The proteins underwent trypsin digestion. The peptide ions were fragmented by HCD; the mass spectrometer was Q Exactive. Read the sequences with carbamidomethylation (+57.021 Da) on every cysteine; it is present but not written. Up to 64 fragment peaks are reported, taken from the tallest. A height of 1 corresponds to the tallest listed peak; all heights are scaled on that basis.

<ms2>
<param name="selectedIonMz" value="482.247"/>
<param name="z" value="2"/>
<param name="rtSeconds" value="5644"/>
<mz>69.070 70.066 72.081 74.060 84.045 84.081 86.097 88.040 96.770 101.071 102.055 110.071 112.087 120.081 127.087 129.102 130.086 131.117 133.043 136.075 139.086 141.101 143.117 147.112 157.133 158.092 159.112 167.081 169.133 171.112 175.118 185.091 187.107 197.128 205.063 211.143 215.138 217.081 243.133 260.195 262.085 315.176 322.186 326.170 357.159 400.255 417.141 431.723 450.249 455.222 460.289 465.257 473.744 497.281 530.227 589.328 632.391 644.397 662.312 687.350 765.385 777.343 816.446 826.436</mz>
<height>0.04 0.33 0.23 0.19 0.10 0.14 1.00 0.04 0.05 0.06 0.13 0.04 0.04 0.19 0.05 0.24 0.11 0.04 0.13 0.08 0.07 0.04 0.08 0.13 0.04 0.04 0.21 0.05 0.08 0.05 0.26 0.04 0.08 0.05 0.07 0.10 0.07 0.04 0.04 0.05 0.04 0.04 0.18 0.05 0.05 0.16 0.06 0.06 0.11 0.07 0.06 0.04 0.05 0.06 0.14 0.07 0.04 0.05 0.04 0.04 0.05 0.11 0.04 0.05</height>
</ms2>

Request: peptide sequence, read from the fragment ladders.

For the precursor at m/z 482.247 in charge state 2+, the neutral mass is 962.479 Da.

y ladder, starting at 19.018 for water plus a proton, read from the C-terminus:
y1 175.118: +156.100 = R
y ion 460.289: +285.171 = a gap of unknown composition
y ion 589.328: +129.039 = E
y ion 816.446: +227.118 = possibly L/I + N, or Q + V (order not shown)
Delta mass, final y ion to intact peptide (MH+): 147.04 = M(+15.99)

b ladder, starting at 1.007 for a proton, read from the N-terminus:
b2 205.063: +204.056 = possibly G + M(+15.99) (order not shown)
b3 262.085: +57.022 = G

The complement of y 816.446 lies 57.01 from b 205.063: G
The complement of y 589.328 lies 113.08 from b 262.085: L/I

Reading, N- to C-terminus: M[Oxidation]GGLE<285.171>R (unresolved stretches are given as masses). L stands for leucine or isoleucine, which have the same mass.

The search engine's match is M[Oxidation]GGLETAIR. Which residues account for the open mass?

285.171: TAI, 285.169 by calculation
Calculated mass 962.486 Da; observed 962.479 Da.

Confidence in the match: 0.99
Ions assigned:
86.097 imm(L/I)
175.118 y1
74.060 imm(T)
102.055 imm(E)
450.249 p-CH4SO^2
84.045 imm(E-H2O)
589.328 y5
205.063 b2
460.289 y4
357.159 b4-H2O
262.085 b3
158.092 y1-NH3
816.446 y8
112.087 imm(R-NH3)